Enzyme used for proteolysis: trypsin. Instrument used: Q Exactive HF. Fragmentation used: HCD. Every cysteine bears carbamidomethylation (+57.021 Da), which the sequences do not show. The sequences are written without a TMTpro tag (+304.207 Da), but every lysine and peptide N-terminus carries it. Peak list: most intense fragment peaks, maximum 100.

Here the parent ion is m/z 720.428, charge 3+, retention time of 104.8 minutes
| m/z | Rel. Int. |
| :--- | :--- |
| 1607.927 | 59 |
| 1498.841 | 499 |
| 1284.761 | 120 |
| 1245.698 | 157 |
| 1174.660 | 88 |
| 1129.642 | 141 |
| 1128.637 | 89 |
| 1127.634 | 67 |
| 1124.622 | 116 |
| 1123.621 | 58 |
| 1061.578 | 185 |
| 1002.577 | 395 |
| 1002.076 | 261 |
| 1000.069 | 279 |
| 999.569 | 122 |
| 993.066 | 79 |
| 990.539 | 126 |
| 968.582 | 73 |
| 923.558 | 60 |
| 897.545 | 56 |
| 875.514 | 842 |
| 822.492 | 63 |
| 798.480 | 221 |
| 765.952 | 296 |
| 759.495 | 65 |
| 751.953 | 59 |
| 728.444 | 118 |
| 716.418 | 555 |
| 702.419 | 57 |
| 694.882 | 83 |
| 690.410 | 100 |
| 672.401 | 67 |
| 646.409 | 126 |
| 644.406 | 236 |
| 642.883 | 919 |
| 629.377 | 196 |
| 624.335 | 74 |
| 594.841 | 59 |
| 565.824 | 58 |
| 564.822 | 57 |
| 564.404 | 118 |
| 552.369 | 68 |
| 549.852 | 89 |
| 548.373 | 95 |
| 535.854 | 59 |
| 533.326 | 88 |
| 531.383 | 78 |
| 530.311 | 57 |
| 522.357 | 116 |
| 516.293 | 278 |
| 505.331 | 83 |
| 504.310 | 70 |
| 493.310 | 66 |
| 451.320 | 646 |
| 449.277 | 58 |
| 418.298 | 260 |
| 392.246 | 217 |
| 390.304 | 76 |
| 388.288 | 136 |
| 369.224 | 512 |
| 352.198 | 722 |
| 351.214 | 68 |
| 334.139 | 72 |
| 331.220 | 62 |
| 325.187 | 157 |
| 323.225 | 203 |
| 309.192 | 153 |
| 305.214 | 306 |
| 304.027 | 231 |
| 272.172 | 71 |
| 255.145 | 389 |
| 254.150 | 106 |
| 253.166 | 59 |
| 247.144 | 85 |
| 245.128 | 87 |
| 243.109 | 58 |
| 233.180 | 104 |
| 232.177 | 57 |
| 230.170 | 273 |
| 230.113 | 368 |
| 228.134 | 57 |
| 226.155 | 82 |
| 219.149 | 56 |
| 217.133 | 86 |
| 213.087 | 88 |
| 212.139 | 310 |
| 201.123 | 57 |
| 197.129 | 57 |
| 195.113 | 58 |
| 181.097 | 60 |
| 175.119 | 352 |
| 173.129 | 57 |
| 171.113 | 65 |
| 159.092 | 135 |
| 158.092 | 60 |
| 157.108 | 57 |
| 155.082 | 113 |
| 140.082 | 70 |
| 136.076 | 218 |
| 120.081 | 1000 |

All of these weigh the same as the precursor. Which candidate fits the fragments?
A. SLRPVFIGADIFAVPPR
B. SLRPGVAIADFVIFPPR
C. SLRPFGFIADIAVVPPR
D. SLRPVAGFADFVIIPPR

Chosen: B (SLRPGVAIADFVIFPPR). For the b and y ions, the match counts are 8 for A, 22 for B, 8 for C and 10 for D.

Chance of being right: 0.99
Fragment assignments:
  120.08 immonium F
  155.08 int PG
  157.11 y1-H2O
  158.09 y1-NH3
  171.11 int VA
  175.12 y1
  195.11 int PP
  217.13 int FP-CO
  219.15 int FV-CO
  228.13 int GVA
  245.13 int FP
  247.14 int FV
  254.15 int PGV
  255.15 y2-NH3
  272.17 y2
  305.21 cleaved tag
  325.19 int PGVA
  331.22 b3^2+
  334.14 int ADF
  351.21 y3-H2O
  352.20 y3-NH3
  369.22 y3
  392.25 b1
  449.28 b6-NH3^2+
  493.31 b7^2+
  505.33 b2
  516.29 y4
  549.85 b8^2+
  629.38 y5
  642.88 b10^2+
  644.41 b3-NH3
  716.42 b11^2+
  728.44 y6
  765.95 b12^2+
  798.48 b5-NH3
  822.49 b13^2+
  875.51 y7
  897.55 b6-NH3
  968.58 b7-NH3
  990.54 y8
  1061.58 y9
  1174.66 y10
  1245.70 y11
  1284.76 b10
  1498.84 y14